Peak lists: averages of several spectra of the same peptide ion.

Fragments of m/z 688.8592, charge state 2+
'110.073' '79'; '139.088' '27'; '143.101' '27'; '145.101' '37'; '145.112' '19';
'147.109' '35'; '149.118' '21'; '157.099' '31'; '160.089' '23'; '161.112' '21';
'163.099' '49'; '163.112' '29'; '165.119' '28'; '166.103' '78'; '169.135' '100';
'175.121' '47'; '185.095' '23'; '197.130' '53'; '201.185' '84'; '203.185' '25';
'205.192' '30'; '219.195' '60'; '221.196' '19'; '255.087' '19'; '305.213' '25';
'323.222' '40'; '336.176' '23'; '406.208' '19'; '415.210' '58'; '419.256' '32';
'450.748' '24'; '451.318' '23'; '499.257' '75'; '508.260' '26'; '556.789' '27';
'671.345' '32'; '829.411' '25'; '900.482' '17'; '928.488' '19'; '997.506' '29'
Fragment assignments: {"b1": 419.26, "b3": 671.35, "b5": 829.41, "b5++": 415.21, "b6": 928.49, "b7++": 508.26, "b8++": 556.79, "b5-H2O++": 406.21, "b7-H2O": 997.51, "b7-H2O++": 499.26, "a6": 900.48, "imm. H": 110.07, "cleaved tag": 305.21}
First choice: [+304.2054]-NHDTGVSPVF, 0.99
Chemical formula: C54[13C]7H93N16[15N]O19
Calculated monoisotopic mass: 1375.7039 Da
Explained intensity: 32%
Protein: Outer membrane protein A (ompA, P0A910)
Location: 135-144
Organism: Escherichia coli
Order taken from the database: H2-D3, T4-G5, V9-F10

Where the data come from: Organism: Escherichia coli. Fragmentation type: HCD.